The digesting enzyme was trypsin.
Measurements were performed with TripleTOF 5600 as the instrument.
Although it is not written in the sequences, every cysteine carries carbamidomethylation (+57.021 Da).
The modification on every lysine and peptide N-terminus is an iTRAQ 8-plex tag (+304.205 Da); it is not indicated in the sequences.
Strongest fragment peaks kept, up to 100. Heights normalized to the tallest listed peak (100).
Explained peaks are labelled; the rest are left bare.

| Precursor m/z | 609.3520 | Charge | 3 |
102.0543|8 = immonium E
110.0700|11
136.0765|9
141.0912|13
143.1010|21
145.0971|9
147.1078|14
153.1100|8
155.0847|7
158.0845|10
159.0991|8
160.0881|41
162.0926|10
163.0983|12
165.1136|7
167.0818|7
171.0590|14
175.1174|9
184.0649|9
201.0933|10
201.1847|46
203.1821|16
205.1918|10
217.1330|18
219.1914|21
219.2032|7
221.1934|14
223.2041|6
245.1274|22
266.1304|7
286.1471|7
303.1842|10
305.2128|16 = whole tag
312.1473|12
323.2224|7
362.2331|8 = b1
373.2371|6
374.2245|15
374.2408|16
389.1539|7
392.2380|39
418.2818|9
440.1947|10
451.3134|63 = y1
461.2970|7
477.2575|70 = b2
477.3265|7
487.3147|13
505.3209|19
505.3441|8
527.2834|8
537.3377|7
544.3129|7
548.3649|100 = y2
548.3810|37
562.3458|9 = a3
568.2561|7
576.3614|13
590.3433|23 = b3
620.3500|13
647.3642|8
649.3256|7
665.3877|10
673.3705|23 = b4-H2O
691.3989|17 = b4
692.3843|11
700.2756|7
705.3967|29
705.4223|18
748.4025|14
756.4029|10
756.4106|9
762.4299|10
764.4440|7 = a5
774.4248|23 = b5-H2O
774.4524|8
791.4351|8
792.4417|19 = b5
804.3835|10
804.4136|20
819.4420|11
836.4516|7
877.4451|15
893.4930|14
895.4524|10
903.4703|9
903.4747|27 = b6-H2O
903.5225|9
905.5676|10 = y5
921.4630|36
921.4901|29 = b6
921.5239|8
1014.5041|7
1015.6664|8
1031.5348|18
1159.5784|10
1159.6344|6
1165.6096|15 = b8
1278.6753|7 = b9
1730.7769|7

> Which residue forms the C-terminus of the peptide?
Lysine, symbol K.

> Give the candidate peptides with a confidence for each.
GDLTTEPFLPK (99%)

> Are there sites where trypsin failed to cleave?
No missed cleavages.

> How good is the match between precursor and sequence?
A theoretical m/z of 609.3555 puts the error at -5.7 ppm.

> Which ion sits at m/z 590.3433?
m/z 590.3433 represents b3, namely the first 3 residues (GDL), charge 1+.